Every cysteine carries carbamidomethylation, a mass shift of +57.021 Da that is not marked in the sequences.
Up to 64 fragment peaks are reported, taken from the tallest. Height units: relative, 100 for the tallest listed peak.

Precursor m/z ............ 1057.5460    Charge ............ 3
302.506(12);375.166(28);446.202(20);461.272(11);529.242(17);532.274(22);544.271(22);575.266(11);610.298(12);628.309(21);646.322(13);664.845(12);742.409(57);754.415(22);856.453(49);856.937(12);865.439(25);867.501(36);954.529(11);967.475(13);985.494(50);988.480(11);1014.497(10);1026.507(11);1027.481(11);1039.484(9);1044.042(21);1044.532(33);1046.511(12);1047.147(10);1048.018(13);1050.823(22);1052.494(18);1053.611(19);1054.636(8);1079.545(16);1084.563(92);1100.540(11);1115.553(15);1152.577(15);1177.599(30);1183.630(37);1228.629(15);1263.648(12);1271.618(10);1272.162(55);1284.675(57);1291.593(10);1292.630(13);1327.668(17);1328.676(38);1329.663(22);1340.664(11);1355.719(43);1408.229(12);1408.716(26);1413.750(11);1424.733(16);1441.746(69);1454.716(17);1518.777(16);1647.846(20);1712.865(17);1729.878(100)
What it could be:
- NVSKDPIISSTDALPNYATVVENPIGDNVK, 99%
Mods: none
Formula: C138H224N36O49
Intensity explained: 63%
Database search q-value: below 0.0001
Protein's organism: Nasonia vitripennis
Measured neutral mass: 3169.616 Da
Annotated peaks: y16 1729.878; y10 1084.563; b14 1441.746; y7 742.409; y12 1284.675; y9 985.494; y8 856.453; y13 1355.719; b13 1328.676; y11 1183.630; b8 867.501; internal PNY 375.166; y16++ 865.439; b7 754.415; y5 532.274; b5 544.271; b20++ 1044.042; internal PNYA 446.202; b28-NH3++ 1454.716; y16-NH3 1712.865; b14-NH3 1424.733; y14 1518.777; y22++ 1152.577; internal PNYATV 646.322; y9-H2O 967.475; y16-NH3++ 856.937; b24++ 1263.648; b13++ 664.845; y21-NH3++ 1100.540; b9 954.529

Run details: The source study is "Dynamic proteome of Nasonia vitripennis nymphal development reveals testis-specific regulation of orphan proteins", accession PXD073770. The sample is from Nasonia vitripennis. The protease used was trypsin. The instrument used was Q Exactive HF.